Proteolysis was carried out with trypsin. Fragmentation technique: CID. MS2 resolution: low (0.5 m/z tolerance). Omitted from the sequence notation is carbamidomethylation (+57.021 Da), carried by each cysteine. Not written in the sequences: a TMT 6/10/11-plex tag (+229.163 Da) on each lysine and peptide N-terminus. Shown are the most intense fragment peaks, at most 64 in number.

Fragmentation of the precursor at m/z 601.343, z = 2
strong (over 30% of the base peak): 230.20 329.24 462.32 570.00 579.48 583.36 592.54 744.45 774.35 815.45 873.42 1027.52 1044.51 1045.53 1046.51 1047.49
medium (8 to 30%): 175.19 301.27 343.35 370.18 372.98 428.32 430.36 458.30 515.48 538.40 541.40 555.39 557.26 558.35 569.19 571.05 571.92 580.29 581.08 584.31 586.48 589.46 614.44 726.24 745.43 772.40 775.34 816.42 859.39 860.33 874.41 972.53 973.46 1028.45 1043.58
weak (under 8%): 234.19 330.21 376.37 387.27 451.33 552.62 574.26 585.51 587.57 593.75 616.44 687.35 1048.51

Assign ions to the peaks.
175.19,y1+ +R
387.27,y3+ +PD
458.30,y4+ +A
687.35,y6+ +TQ
774.35,y7+ +S
873.42,y8+ +V
329.24,b1+ +V
428.32,b2+ +V
515.48,b3+ +S
616.44,b4+ +T
744.45,b5+ +Q
815.45,b6+ +A
1027.52,b8+ +PD
370.18,y3-NH3+
301.27,a1+
592.54,p-H2O++
745.43,b5+ 13C
775.34,y7+ 13C
816.42,b6+ 13C
874.41,y8+ 13C
1028.45,b8+ 13C

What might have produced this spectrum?
1. VVSTQAPDR | 99%

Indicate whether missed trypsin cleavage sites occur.
Missed sites: 0.

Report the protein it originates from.
GPI-anchor transamidase component GPAA1 (GPAA1, O43292), residues 485 to 493.

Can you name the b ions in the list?
b1, b2, b3, b4, b5, b6 and b8.

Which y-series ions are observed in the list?
y1, y3, y4, y6, y7 and y8.